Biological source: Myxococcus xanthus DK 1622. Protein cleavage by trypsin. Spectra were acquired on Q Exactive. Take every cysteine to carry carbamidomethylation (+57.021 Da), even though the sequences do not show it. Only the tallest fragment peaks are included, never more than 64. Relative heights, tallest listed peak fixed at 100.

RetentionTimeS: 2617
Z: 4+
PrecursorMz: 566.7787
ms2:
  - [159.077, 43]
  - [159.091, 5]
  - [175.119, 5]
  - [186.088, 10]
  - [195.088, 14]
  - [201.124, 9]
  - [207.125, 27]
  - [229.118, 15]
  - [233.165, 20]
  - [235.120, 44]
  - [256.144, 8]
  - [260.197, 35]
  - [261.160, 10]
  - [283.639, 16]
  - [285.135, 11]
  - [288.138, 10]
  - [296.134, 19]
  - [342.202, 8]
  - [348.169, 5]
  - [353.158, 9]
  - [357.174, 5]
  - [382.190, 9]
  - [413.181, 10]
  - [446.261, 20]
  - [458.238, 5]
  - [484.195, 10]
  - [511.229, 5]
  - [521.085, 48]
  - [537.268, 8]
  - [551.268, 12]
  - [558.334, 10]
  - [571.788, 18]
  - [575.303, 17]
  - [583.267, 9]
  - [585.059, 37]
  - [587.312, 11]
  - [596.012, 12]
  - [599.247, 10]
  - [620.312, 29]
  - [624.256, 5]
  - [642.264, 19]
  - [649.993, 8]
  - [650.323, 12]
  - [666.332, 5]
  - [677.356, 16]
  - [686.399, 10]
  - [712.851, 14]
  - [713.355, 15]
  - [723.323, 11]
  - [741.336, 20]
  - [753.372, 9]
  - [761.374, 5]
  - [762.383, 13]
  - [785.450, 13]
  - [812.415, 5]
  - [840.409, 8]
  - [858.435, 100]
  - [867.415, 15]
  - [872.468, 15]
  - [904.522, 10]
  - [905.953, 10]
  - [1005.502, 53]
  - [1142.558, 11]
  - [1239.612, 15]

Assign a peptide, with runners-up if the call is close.
SATGHGMVVANPHFPWEGELK, 0.99

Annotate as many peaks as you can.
{"159.077": "b2", "159.091": "Imm-W", "186.088": "internal AN", "195.088": "internal GH", "207.125": "internal PH-CO", "235.120": "internal PH", "260.197": "y2", "285.135": "internal HF", "288.138": "internal GMV", "296.134": "internal TGH", "353.158": "internal TGHG", "382.190": "internal PHF", "413.181": "internal PWE", "446.261": "y4", "511.229": "b6", "571.788": "y9++", "575.303": "y5", "599.247": "internal PWEGE", "620.312": "y10++", "624.256": "b7-H2O", "642.264": "b7", "649.993": "y17+++", "650.323": "y17+++ M+1", "712.851": "y12++", "713.355": "y12++ M+1", "723.323": "b8-H2O", "741.336": "b8", "753.372": "y13-H2O++", "761.374": "y6", "762.383": "y13++", "840.409": "b9", "858.435": "y7", "905.953": "y16++", "1005.502": "y8", "1142.558": "y9", "1239.612": "y10"}

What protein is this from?
Penicillin acylase family protein (MXAN_2906, Q1D8A6), residues 233 to 253.

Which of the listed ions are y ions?
y2, y4, y5, y6, y7, y8, y9, y10, y12, y13, y16 and y17.